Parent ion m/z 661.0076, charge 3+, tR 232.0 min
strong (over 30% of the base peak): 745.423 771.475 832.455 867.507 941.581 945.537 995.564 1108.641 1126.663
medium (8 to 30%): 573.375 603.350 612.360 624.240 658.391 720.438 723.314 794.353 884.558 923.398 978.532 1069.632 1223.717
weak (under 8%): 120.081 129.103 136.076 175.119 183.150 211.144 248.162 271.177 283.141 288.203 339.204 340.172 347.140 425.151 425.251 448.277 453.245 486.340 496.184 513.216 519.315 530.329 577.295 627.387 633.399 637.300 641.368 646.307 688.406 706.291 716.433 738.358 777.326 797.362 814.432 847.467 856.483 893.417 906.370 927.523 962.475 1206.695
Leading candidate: NYM[Oxidation]AQVAEILSGDSVVLR
Assignment confidence: 99%
Alternatives: none
Chemical formula: C85H141N23O29S | Monoisotopic mass: 1979.9986 Da | Precursor error: +1.2 ppm | Intensity explained: 36% | Bond coverage: 14 of 17 | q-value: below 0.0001 | Stretches of unproven order: N1-M3
What each peak is: Imm-Y (136.076), y1 (175.119), y2-NH3 (271.177), y2 (288.203), int. M[Oxidation]AQ (347.140), b3 (425.151), y4 (486.340), b4 (496.184), y5 (573.375), b5 (624.240), y6 (688.406), b6-NH3 (706.291), b6 (723.314), y7 (745.423), b7-NH3 (777.326), b7 (794.353), y8-H2O (814.432), y8 (832.455), b8-NH3 (906.370), b8 (923.398), y9-H2O (927.523), y9 (945.537)
Further peaks fit a co-eluting peptide: VPGQGIIQEILR, 2+, precursor 661.89. Ions: y4 (530.329), y5 (658.391), y6 (771.475), y7 (884.558), y8 (941.581), y9 (1069.632), y10 (1126.663), y11 (1223.717)

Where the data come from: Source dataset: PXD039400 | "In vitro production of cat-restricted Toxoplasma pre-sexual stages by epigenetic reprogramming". Organisms in this study: Homo sapiens and Toxoplasma gondii RH. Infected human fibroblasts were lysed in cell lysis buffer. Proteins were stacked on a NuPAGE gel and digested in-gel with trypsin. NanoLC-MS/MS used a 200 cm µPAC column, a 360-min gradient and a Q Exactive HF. Sample details: strain: RH AP2XII-1 mAID / AP2XI-2 mAID; material: infected human foreskin fibroblast cells; genotype: AP2XII-1 and AP2XI-2 conditional double knockdown (auxin-inducible degron); treatment: indole-3-acetic acid (AP2 depletion); time: 48 h; medium: DMEM with 10% fetal bovine serum. The protein sample was treated with trypsin for digestion. Note that the instrument was Q Exactive HF.